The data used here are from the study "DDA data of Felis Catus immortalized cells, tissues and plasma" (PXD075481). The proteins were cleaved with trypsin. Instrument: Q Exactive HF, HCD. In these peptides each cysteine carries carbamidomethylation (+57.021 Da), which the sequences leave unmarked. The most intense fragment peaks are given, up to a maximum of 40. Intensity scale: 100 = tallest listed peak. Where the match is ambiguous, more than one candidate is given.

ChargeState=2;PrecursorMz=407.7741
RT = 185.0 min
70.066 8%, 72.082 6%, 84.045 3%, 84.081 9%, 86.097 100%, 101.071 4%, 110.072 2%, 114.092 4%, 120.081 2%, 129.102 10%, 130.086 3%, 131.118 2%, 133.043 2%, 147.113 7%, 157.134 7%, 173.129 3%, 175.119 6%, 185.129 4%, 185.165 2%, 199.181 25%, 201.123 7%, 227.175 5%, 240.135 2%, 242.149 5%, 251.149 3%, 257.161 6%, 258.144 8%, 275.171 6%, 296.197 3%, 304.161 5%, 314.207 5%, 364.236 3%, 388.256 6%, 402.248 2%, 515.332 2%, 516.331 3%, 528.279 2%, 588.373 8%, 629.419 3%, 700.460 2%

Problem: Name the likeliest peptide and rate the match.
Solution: LLSLLQK
Reliability: probable, 90%

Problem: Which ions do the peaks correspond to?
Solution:
L/I immonium: 86.097
a2: 199.181
y1-H2O: 129.102
K-NH3 immonium: 84.081
y2-NH3: 258.144
y5: 588.373
y1: 147.113
internal LS: 201.123
y2-H2O: 257.161
y3: 388.256
y2: 275.171
internal LQ: 242.149
b3: 314.207
b2: 227.175
Q immonium: 101.071
y1-NH3: 130.086
internal LS-CO: 173.129
Q-NH3 immonium: 84.045
b3-H2O: 296.197

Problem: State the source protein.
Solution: Sepiapterin reductase (SPR, A0ABI7XKL8), residues 247 to 253 (not unique: other genes encoding it, 5).

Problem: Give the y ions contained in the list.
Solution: y1, y2, y3 and y5.

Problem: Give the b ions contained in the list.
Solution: b2 and b3.